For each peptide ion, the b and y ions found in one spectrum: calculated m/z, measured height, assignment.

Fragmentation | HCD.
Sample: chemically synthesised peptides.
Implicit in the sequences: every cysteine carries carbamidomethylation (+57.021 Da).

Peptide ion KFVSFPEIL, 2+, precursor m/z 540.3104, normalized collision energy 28
132.10 33 y(1)
245.19 21 y(2)
276.17 1 b(2)
353.70 6 b(6)++
374.23 1 y(3)
375.24 7 b(3)
418.22 9 b(7)++
462.27 3 b(4)
471.28 17 y(4)
474.76 2 b(8)++
609.34 31 b(5)
618.35 2 y(5)
705.38 1 y(6)
706.39 2 b(6)
835.43 100 b(7)
948.52 40 b(8)

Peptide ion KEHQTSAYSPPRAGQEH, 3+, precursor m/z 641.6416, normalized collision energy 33
156.08 100 y(1)
258.14 9 b(2)
285.12 8 y(2)
356.17 3 b(6)++
391.69 8 b(7)++
395.20 13 b(3)
446.23 41 y(8)++
473.22 7 b(8)++
489.74 18 y(9)++
516.74 7 b(9)++
523.26 10 b(4)
541.24 3 y(5)
571.27 7 y(10)++
606.79 4 y(11)++
624.31 5 b(5)
650.31 11 y(12)++
691.84 5 b(12)++
700.83 26 y(13)++
711.34 3 b(6)
764.86 15 y(14)++
782.38 10 b(7)
794.39 14 y(7)
819.90 9 b(15)++
833.39 15 y(15)++
884.42 40 b(16)++
891.44 48 y(8)
897.91 4 y(16)++
945.44 5 b(8)
978.48 20 y(9)
1032.47 6 b(9)
1141.54 4 y(10)
1400.66 4 y(13)

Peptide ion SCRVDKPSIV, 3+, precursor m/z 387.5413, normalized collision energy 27
118.09 100 y(1)
202.59 4 b(3)++
231.17 4 y(2)
248.07 5 b(2)
309.64 4 b(5)++
373.68 4 b(6)++
404.17 11 b(3)
415.26 6 y(4)
422.21 10 b(7)++
465.73 40 b(8)++
503.24 9 b(4)
522.27 39 b(9)++
537.29 28 y(9)++
618.27 46 b(5)
746.36 32 b(6)
930.45 2 b(8)

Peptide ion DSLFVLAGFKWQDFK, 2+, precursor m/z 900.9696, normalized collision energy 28
147.11 35 y(1)
294.18 95 y(2)
316.15 69 b(3)
409.21 29 y(3)
463.22 80 b(4)
537.27 8 y(4)
562.29 60 b(5)
620.33 23 y(10)++
669.86 21 y(11)++
675.37 21 b(6)
723.35 21 y(5)
743.40 26 y(12)++
746.41 17 b(7)
799.94 9 y(13)++
843.46 7 y(14)++
851.44 12 y(6)
998.51 14 y(7)
1055.53 99 y(8)
1126.57 100 y(9)
1239.65 82 y(10)
1264.67 7 b(11)
1338.72 37 y(11)
1392.73 12 b(12)
1485.79 17 y(12)
1507.76 45 b(13)
1654.83 8 b(14)

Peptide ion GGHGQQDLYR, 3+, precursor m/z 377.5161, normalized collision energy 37
115.05 1 b(2)
175.12 79 y(1)
219.10 9 b(5)++
252.11 40 b(3)
309.13 16 b(4)
338.18 100 y(2)
437.19 17 b(5)
451.27 43 y(3)
565.25 2 b(6)
566.29 17 y(4)
680.27 2 b(7)

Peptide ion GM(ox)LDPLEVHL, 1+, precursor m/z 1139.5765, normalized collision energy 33
269.16 100 y(2)
368.23 21 y(3)
433.18 13 b(4)
497.27 21 y(4)
707.41 80 y(6)
772.35 18 b(7)
871.42 17 b(8)

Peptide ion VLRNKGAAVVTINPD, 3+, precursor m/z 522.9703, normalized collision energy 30
134.04 2 y(1)
213.16 1 b(2)
231.10 100 y(2)
345.14 3 y(3)
369.26 1 b(3)
370.23 1 b(7)++
405.75 3 b(8)++
455.29 11 b(9)++
483.30 2 b(4)
504.82 11 b(10)++
555.34 18 b(11)++
611.40 2 b(5)
611.89 10 b(12)++
668.91 17 b(13)++
739.46 2 b(7)
810.49 3 b(8)
909.56 5 b(9)
1008.63 4 b(10)
1109.68 1 b(11)

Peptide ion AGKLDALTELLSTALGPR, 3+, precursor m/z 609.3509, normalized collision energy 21
272.17 12 y(2)
329.19 65 y(3)
407.74 8 y(8)++
442.28 46 y(4)
450.25 21 b(9)++
464.28 8 y(9)++
506.79 54 b(10)++
513.31 26 y(5)
563.33 42 b(11)++
606.85 10 b(12)++
614.36 31 y(6)
692.89 24 b(14)++
701.39 100 y(7)
749.43 16 b(15)++
814.48 37 y(8)
899.48 35 b(9)
1012.57 31 b(10)
1125.65 10 b(11)

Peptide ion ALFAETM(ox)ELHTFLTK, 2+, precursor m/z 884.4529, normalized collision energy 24
147.11 20 y(1)
185.13 25 b(2)
248.16 53 y(2)
332.20 42 b(3)
361.24 28 y(3)
403.23 22 b(4)
508.31 24 y(4)
532.28 15 b(5)
609.36 32 y(5)
618.82 10 y(10)++
630.80 2 b(11)++
633.32 8 b(6)
683.34 12 y(11)++
718.86 48 y(12)++
746.42 38 y(6)
760.88 13 b(13)++
780.36 6 b(7)
792.39 100 y(13)++
811.40 6 b(14)++
848.93 7 y(14)++
859.50 16 y(7)
909.40 12 b(8)
988.55 21 y(8)
1022.49 9 b(9)
1135.58 18 y(9)
1159.55 14 b(10)
1236.63 39 y(10)
1260.59 12 b(11)
1365.67 33 y(11)
1407.66 12 b(12)
1436.71 22 y(12)
1520.75 23 b(13)
1583.78 5 y(13)
1621.79 5 b(14)

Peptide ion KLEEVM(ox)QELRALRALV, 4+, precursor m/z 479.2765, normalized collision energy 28
118.09 10 y(1)
242.19 3 b(2)
371.23 5 b(3)
373.69 5 b(6)++
399.77 2 y(7)++
439.26 10 y(11)+++
456.31 21 y(8)++
472.28 10 y(12)+++
500.27 28 b(4)
520.83 23 y(9)++
584.86 100 y(10)++
599.34 28 b(5)
599.67 3 b(15)+++
658.38 59 y(11)++
707.91 2 y(12)++
746.38 4 b(6)

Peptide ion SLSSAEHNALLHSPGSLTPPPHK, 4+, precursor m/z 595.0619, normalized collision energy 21
147.11 9 y(1)
201.12 28 b(2)
288.17 40 y(5)++
338.69 11 y(6)++
478.28 13 y(4)
501.25 3 b(15)+++
515.79 4 y(10)++
559.30 10 y(11)++
567.96 4 b(17)+++
575.33 84 y(5)
601.64 47 b(18)+++
630.82 4 b(12)++
666.34 4 b(20)+++
676.38 8 y(6)
697.36 10 y(20)+++
726.37 100 y(21)+++
744.38 5 b(22)+++
751.37 9 b(15)++
764.07 5 y(22)+++
794.89 28 b(16)++
851.43 61 b(17)++
901.96 25 b(18)++

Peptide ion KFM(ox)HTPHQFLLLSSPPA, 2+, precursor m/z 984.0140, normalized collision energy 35
187.11 53 y(2)
284.16 100 y(3)
371.19 4 y(4)
512.25 11 b(8)++
560.26 1 b(4)
585.78 19 b(9)++
642.32 17 b(10)++
661.31 4 b(5)
698.86 8 b(11)++
755.41 3 b(12)++
895.42 3 b(7)